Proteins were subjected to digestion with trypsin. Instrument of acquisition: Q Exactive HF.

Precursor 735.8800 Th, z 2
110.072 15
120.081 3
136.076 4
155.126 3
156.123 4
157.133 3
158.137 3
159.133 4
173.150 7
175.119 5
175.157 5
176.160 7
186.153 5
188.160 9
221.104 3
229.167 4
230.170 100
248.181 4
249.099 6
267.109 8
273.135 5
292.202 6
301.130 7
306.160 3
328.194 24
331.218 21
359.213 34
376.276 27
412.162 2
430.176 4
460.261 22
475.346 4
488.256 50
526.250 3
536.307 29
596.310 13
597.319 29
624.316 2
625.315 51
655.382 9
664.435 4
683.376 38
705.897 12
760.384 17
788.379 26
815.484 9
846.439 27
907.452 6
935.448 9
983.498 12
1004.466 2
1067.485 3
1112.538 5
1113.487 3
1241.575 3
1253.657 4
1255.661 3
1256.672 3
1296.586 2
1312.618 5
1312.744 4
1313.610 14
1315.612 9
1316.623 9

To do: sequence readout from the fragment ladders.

The precursor ion at m/z 735.8800 carries charge 2+, so its neutral mass is 1469.745 Da.

y series from the C-terminal end, starting value H2O + H+ (19.018):
y1 376.276: +357.258 = K(+229.16)
y2 536.307: +160.031 = C(+57.02)
y3 683.376: +147.069 = F
y4 846.439: +163.063 = Y
y5 983.498: +137.059 = H
y6 1112.538: +129.040 = E
Last y ion to whole peptide (MH+): 358.21 = E with the terminal +229.16

b ladder, read from the N-terminal end, beginning with a proton (1.007):
b1 359.213: +358.206 = E with the terminal +229.16
b2 488.256: +129.043 = E
b3 625.315: +137.059 = H
b4 788.379: +163.064 = Y
b5 935.448: +147.069 = F
From the end of the b ladder to the whole peptide (MH+, less water): 517.29 = a gap that could be C(+57.02) + K(+229.16)

Matched peptide: (tmt)-EEHYFC(cam)K(tmt). Calculated mass: 1469.738 Da.

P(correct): 99%
Explained peaks:
110.07 → immonium H
120.08 → immonium F
136.08 → immonium Y
230.17 → intact tag
249.10 → internal-EH-H2O
267.11 → internal-EH
273.14 → internal-HY-CO
301.13 → internal-HY
331.22 → a1+
359.21 → b1+
376.28 → y1+
412.16 → internal-EHY-H2O
430.18 → internal-EHY
460.26 → a2+
488.26 → b2+
536.31 → y2+
597.32 → a3+
625.32 → b3+
683.38 → y3+
760.38 → a4+
788.38 → b4+
846.44 → y4+
907.45 → a5+
935.45 → b5+
983.50 → y5+
1112.54 → y6+